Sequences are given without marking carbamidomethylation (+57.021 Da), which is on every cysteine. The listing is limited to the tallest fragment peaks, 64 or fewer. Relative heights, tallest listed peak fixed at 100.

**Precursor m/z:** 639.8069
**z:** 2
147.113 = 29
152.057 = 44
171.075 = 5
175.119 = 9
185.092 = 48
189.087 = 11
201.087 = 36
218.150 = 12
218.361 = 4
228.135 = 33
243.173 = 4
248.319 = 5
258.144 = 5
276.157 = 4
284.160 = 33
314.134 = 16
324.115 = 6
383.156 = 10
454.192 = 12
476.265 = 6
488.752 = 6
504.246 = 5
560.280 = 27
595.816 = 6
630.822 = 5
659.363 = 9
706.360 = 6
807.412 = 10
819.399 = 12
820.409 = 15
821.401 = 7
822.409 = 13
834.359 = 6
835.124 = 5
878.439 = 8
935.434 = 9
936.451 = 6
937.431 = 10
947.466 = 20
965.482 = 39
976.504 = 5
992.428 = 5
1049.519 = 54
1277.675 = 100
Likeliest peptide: (+42.01)-AAESATTETVEK, probability 99%
Modified residues: acetylation on the N-terminus; Elemental formula: C52H87N13O24; Calculated monoisotopic mass: 1277.5987 Da; Intensity explained: 30%; Backbone bonds with an ion: 8 of 11; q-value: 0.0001; Protein: Protein CASC3 (casc-3, G5EDE4); Protein positions: 2-13; Precursor neutral mass: 1277.599 Da
Fragment matches: y_1 at 147.113, b_2 at 185.092, y_2-H2O at 258.144, y_2 at 276.157, b_3 at 314.134, b_4-H2O at 383.156, b_5-H2O at 454.192, y_4 at 476.265, y_6 at 706.360, y_7 at 807.412, y_8 at 878.439, y_9-H2O at 947.466, y_9 at 965.482

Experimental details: Species: Caenorhabditis elegans. Experimental condition: material: whole worm lysate, RNA bait pulldown; time: gravid adult; medium: NGM plates with E. coli HB101. The peptides come from proteins digested with trypsin. The peptides were measured on Q Exactive. Multiply charged fragments may be listed at their singly charged m/z, since the data were charge-deconvoluted.